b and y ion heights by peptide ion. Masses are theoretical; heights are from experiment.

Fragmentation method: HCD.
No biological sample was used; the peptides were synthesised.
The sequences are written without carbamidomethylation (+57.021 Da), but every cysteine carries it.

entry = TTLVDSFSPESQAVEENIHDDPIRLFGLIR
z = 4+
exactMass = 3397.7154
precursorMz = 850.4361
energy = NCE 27
(175.119,8) (y1);(203.103,7) (b2);
(316.187,14) (b3);(415.255,4) (b4);
(530.282,3) (b5);(542.853,14) (y9^2);
(600.367,3) (y10^2);(726.410,7) (y12^2);
(839.973,4) (y14^2);(850.110,100) (y22^3);
(879.121,52) (y23^3);(904.494,7) (y15^2);
(928.143,13) (y24^3);(957.154,13) (y25^3);
(969.016,20) (y16^2);(995.496,32) (y26^3);
(1018.550,16) (y17^2);(1028.519,16) (y27^3);
(1054.068,13) (y18^2);(1066.214,4) (y28^3);
(1118.098,8) (y19^2);(1161.614,14) (y20^2);
(1274.661,28) (y22^2);(1318.177,8) (y23^2)

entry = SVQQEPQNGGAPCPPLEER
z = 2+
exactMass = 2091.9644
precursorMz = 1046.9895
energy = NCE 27
(175.119,11) (y1);(304.162,9) (y2);
(315.166,18) (b3);(443.225,10) (b4);
(572.267,34) (b5);(740.394,67) (y6);
(761.359,35) (y14^2);(825.881,8) (y15^2);
(953.939,11) (y17^2);(997.477,100) (y8);
(1068.514,17) (y9);(1096.502,14) (b11);
(1125.536,11) (y10);(1182.557,23) (y11);
(1521.711,92) (y14)

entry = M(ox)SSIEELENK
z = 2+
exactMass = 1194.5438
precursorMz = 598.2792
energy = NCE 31
(147.113,35) (y1);(235.075,100) (b2);
(261.156,69) (y2);(322.107,17) (b3);
(390.198,31) (y3);(435.191,5) (b4);
(437.729,5) (y7^2);(503.282,44) (y4);
(564.233,3) (b5);(632.325,46) (y5);
(761.368,97) (y6);(806.360,5) (b7);
(874.452,43) (y7);(961.484,69) (y8);
(1048.516,29) (y9)

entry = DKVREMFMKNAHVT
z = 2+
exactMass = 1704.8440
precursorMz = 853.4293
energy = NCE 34
(110.071,63) (imm H);(120.066,2) (y1);
(219.134,4) (y2);(244.129,8) (b2);
(343.198,5) (b3);(356.193,35) (y3);
(427.230,10) (y4);(499.299,9) (b4);
(541.273,7) (y5);(583.296,7) (b9^2);
(628.341,7) (b5);(640.318,7) (b10^2);
(669.368,4) (y6);(675.836,10) (b11^2);
(744.366,100) (b12^2);(759.382,6) (b6);
(793.900,62) (b13^2);(795.916,10) (y13^2);
(906.450,10) (b7);(1037.491,18) (b8);
(1165.586,15) (b9);(1279.629,9) (b10);
(1350.666,9) (b11)

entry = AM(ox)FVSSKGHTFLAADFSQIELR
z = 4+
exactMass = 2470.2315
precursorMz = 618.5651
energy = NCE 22
(175.119,12) (y1);(219.080,7) (b2);
(265.668,9) (y4^2);(288.203,12) (y2);
(329.698,8) (y5^2);(366.148,6) (b3);
(373.214,15) (y6^2);(417.246,56) (y3);
(446.748,5) (y7^2);(527.257,19) (b15^3);
(530.330,87) (y4);(575.299,3) (y10^2);
(576.280,9) (b16^3);(605.290,26) (b11^2);
(605.291,26) (b17^3);(658.388,45) (y5);
(697.350,11) (b13^2);(732.869,12) (b14^2);
(745.420,30) (y6);(790.382,100) (b15^2);
(863.917,39) (b16^2);(892.489,3) (y7);
(907.433,11) (b17^2);(971.462,18) (b18^2)